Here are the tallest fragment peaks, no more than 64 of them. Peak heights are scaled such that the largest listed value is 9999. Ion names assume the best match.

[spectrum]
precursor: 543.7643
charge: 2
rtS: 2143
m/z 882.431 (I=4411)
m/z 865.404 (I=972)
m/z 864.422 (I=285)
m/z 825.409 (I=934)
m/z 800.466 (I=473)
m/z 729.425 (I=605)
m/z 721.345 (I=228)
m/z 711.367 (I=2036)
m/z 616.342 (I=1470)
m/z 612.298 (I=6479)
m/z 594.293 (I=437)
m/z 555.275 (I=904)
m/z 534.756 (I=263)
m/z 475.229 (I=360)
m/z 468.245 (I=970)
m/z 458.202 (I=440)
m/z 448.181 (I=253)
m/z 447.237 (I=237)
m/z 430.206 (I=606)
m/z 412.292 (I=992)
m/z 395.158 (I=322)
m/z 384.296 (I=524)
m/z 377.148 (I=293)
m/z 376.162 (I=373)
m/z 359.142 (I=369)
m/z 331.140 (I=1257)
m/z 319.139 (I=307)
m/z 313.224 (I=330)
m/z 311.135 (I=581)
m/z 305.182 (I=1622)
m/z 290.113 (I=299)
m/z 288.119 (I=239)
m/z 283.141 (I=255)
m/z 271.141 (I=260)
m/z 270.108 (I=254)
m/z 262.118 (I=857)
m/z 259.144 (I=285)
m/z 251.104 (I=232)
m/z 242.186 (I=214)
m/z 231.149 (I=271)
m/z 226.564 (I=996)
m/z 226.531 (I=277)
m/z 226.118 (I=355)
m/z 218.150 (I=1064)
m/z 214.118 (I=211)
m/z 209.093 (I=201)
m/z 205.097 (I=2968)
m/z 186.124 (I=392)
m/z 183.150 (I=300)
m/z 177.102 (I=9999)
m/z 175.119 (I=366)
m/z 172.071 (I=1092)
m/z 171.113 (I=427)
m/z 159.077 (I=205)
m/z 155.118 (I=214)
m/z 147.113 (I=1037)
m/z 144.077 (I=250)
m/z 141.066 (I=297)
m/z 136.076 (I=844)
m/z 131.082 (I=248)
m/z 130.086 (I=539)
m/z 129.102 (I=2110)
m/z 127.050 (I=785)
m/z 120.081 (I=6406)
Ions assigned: 147.113 y1 +K, 218.150 y2 +A, 305.182 y3 +S, 468.245 y4 +Y, 555.275 y5 +S, 612.298 y6 +G, 711.367 y7 +V, 825.409 y8 +N, 882.431 y9 +G, 205.097 b2 +GF, 262.118 b3 +G, 376.162 b4 +N, 475.229 b5 +V, 129.102 y1-H2O, 130.086 y1-NH3, 594.293 y6-H2O, 864.422 y9-H2O, 865.404 y9-NH3, 458.202 b5-NH3, 177.102 a2, 447.237 a5, 534.756 precursor-H2O++, 131.082 int(SA-CO), 141.066 int(SA-H2O), 144.077 int(GN-CO), 159.077 int(SA), 172.071 int(GN), 186.124 int(NV-CO), 214.118 int(NV), 251.104 int(SY), 271.141 int(GNV), 319.139 int(FGN), 395.158 int(GSYS), 120.081 immonium F, 136.076 immonium Y
Best candidate: GFGNVGSYSAK
Confidence in the match: near certain, 99%
Calculated mass: 1085.5142 Da
Mass error: -0.1 ppm
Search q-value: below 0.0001
Protein match: Glutamate dehydrogenase (Ferpe_1357, H9UD41)
Protein positions: 226-236
Species: Fervidobacterium pennivorans
Termini: one end was not made by the enzyme

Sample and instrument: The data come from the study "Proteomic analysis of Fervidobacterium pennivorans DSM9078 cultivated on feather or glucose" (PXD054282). Sample origin: Fervidobacterium pennivorans DSM 9078. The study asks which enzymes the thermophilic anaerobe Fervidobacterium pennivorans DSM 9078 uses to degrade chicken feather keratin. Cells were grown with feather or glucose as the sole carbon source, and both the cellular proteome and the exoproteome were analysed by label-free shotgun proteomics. Sample conditions: strain: DSM 9078; genome: CP003260. The protein sample was treated with trypsin for digestion. Mass spectrometer: Orbitrap Exploris 480.